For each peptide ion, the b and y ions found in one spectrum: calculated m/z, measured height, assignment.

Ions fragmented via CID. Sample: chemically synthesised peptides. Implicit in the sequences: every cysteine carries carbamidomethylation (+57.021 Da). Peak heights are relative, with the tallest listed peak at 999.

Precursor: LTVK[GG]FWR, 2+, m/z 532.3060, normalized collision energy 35
175.12	100	y1
215.14	80	b2
314.21	30	b3
361.20	230	y2
375.71	40	y4^2
425.24	999	y5^2
445.25	20	b6^2
475.76	509	y6^2
508.27	400	y3
556.35	160	b4
703.41	140	b5
750.40	390	y4
849.47	300	y5
889.49	120	b6
950.52	30	y6

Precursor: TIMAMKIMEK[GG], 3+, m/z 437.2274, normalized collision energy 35
215.14	110	b2
261.16	40	y1
346.18	10	b3
390.20	20	y2
417.22	10	b4
447.23	20	y6^2
460.74	10	b8^2
482.75	80	y7^2
521.24	20	y3
525.26	20	b9^2
548.26	999	b5

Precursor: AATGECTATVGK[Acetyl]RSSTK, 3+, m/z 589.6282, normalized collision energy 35
244.13	29	b3
403.23	44	y7^2
430.19	29	b5
452.76	29	y8^2
503.29	73	y9^2
538.81	73	y10^2
578.33	338	y5
589.33	44	y11^2
669.35	661	y12^2
733.87	323	y13^2
748.43	15	y6
760.36	29	b15^2
762.31	778	b8
805.45	29	y7
810.89	29	b16^2
812.90	999	y15^2
848.42	29	y16^2